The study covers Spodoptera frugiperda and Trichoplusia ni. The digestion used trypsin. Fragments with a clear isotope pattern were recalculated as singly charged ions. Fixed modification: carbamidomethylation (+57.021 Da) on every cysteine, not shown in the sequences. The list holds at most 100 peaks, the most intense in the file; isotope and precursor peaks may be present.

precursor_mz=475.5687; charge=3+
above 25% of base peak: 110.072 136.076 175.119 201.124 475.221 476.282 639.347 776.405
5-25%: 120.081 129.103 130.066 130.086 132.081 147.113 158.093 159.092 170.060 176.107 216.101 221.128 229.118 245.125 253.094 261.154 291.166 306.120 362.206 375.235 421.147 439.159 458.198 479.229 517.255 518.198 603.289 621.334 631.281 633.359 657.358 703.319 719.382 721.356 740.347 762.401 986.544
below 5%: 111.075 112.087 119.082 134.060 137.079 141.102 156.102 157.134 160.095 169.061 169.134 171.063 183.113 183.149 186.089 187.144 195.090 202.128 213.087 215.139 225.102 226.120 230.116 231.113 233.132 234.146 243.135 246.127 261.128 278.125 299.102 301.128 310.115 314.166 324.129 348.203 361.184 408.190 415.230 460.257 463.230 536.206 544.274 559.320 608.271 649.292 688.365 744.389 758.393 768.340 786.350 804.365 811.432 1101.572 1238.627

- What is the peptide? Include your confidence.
  EGHDPLHYTISR [confident, 99%]

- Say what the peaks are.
  - y(1), 175.119
- y(3), 375.235
- y(5), 639.347
- y(6), 776.405
- y(8), 986.544
- y(9), 1101.572
- y(10), 1238.627
- b(3), 324.129
- b(4), 439.159
- b(5), 536.206
- b(6), 649.292
- b(7), 786.350
- y(1)-NH3, 158.093
- y(2)-NH3, 245.125
- y(5)-H2O, 621.334
- y(6)-H2O, 758.393
- b(2)-H2O, 169.061
- b(3)-H2O, 306.120
- b(4)-H2O, 421.147
- b(5)-H2O, 518.198
- b(6)-H2O, 631.281
- b(7)-H2O, 768.340
- internal-IS-H2O, 183.113
- internal-TI-CO, 187.144
- internal-IS, 201.124
- internal-DP, 213.087
- internal-TI, 215.139
- internal-HD, 253.094
- internal-HY, 301.128
- internal-GHD, 310.115
- internal-PLH, 348.203
- internal-HDPL, 463.230
- imm H, 110.072
- imm R-NH3, 112.087
- imm Y, 136.076
- imm H iso1, 111.075
- imm Y iso1, 137.079
- internal-IS iso1, 202.128

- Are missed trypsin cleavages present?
  The peptide contains none.

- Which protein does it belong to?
  SFRICE_006449 (SFRICE_006449, A0A2H1VQ46, Spodoptera frugiperda), residues 398 to 409; number of other genes with the same peptide: 4.